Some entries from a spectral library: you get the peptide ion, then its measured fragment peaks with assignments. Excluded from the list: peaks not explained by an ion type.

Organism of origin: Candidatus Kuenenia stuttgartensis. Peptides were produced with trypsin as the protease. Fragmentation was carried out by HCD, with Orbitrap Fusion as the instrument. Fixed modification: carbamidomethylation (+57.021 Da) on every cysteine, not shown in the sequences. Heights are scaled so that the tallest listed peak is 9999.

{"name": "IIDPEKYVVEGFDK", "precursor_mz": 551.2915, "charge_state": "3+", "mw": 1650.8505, "mz": [120.081,129.103,130.087,136.076,147.114,185.093,199.109,199.182,201.125,213.088,227.104,227.177,229.120,240.136,244.131,258.146,262.141,324.121,342.131,342.204,355.200,409.210,466.232,470.227,518.264,542.790,577.265,595.276,598.306,607.312,617.333,646.833,655.839,694.344,704.341,704.844,713.352,716.402,769.894,793.413,859.461,938.467,956.478,958.530,1084.573,1213.616,1310.670], "RelativeIntensity": [757,3449,778,674,1396,956,1272,9999,601,1127,2206,2319,850,1282,520,388,2436,624,1638,1025,1828,800,3925,790,1485,1170,1025,3596,378,358,904,408,8900,4804,354,597,2925,613,908,3994,986,470,6840,421,3269,1185,441], "ion": ["imm(F)","y1-H2O+","y1-NH3+","imm(Y)","y1+","int(DP-CO)","int(PE-CO)","a2+","int(ID-CO)","int(DP)","int(PE)","b2+","int(ID)","int(EK-H2O)","y2-H2O+","int(EK)","y2+","int(DPE-H2O)","int(DPE)","b3+","int(PEK)","y3+","y4+","y8-NH3++","int(PEKY)","y9++","y5-H2O+","y5+","y10-H2O++","y10++","int(PEKYV)","y11-H2O++","y11++","y6+","y12-H2O++","y12-NH3++","y12++","int(PEKYVV)","y13++","y7+","b7+","y8-H2O+","y8+","b8+","y9+","y10+","y11+"]}
Confidence: 0.99